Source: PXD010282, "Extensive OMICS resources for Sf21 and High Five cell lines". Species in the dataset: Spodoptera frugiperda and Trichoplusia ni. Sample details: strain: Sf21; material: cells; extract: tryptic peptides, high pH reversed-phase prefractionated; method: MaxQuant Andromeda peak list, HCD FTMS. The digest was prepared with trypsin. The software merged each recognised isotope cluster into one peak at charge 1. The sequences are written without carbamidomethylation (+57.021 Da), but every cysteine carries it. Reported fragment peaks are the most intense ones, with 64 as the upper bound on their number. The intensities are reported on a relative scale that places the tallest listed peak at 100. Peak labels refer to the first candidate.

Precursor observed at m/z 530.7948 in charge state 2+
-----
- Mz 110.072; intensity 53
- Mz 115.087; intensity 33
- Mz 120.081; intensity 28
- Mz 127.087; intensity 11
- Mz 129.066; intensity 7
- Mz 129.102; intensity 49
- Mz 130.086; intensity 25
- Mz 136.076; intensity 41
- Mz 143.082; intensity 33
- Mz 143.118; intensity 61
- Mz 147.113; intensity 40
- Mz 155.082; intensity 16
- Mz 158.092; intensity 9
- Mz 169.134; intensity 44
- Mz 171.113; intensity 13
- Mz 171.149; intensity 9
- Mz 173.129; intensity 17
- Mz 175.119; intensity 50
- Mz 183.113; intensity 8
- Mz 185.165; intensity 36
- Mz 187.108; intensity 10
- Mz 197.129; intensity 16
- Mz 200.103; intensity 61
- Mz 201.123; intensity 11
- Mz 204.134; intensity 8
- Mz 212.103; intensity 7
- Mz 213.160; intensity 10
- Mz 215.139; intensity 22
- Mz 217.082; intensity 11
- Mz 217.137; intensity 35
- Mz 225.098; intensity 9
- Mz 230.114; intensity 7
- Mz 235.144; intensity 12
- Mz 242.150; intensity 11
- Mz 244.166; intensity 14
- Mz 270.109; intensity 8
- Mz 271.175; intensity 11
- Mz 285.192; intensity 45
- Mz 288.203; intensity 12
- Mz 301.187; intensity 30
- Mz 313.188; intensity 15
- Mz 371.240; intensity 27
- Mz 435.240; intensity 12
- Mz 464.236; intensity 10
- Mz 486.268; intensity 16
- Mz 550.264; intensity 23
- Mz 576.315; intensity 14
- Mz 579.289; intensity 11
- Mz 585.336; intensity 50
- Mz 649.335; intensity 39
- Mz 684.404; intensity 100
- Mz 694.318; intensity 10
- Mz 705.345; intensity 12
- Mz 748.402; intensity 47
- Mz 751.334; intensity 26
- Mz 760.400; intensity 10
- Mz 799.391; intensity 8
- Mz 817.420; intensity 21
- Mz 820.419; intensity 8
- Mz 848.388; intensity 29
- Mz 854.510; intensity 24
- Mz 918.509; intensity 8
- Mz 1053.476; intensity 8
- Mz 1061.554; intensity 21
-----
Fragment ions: y1 175.119, y2 288.203, y3 435.240, y4 550.264, y5 649.335, y6 748.402, y8 918.509, b2 143.082, b3 200.103, b4 313.188, y1-NH3 158.092, y2-NH3 271.175, y3-CH4SO 371.240, y5-CH4SO 585.336, y6-CH4SO 684.404, y8-CH4SO 854.510, y9-H2O++ 486.268, a2 115.087, a4 285.192, int(AGI) 242.150
Peptide: AAGIVVDM[+15.9949]IR
Confidence: weak, 50%
Close rivals: AAGLVVDM[+15.9949]IR, weak, 50%